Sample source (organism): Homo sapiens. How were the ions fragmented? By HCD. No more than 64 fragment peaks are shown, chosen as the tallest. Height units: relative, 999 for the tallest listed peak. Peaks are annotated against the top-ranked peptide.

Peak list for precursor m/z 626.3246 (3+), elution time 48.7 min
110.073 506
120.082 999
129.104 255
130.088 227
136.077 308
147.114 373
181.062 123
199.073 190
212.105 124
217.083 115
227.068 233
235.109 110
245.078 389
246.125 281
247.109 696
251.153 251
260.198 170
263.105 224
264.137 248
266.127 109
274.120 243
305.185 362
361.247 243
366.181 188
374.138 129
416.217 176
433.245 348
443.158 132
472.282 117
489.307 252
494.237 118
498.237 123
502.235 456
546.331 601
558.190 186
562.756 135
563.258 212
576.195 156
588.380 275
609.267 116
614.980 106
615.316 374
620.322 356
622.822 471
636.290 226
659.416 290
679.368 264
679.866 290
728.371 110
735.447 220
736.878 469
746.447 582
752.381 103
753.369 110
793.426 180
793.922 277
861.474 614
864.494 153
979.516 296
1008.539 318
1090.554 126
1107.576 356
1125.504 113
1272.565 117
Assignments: y1 +K = 147.11, y2 +L = 260.20, y3 +T = 361.25, y4 +Q = 489.31, y5 +V = 588.38, y6 +F = 735.45, y7 +E = 864.49, y8 +D = 979.52, y9 +Q = 1107.58, y10++ +H = 622.82, y11++ +L = 679.37, y12++ +D = 736.88, y13++ +I = 793.43, y1-H2O = 129.10, y1-NH3 = 130.09, y4-NH3 = 472.28, y9-NH3 = 1090.55, y12-NH3++ = 728.37, b2-H2O = 274.12, b4-H2O = 502.24, b5-H2O = 615.32, b6-H2O = 752.38, b6-NH3 = 753.37, b8-H2O++ = 498.24, b9-NH3 = 1125.50, b9-H2O++ = 562.76, b9-NH3++ = 563.26, b10-NH3 = 1272.57, b10-H2O++ = 636.29, a2 = 264.14, precursor-H2O+++ = 620.32, int. DE-CO = 217.08, int. DE-H2O = 227.07, int. DE = 245.08, int. LH = 251.15, int. HQ = 266.13, int. DLH = 366.18, int. DLHQ = 494.24, H immonium = 110.07, F immonium = 120.08, Y immonium = 136.08, y11++ isotope = 679.87, y13++ isotope = 793.92
Peptide: QYIDLHQDEFVQTLK - 0.99
PTMs: none
Calculated mass: 1875.9367 Da
Share of listed intensity explained: 66%
Cleavages seen: 13 of 14
Protein: Beta-Ala-His dipeptidase (CNDP1, Q96KN2)
Species: Homo sapiens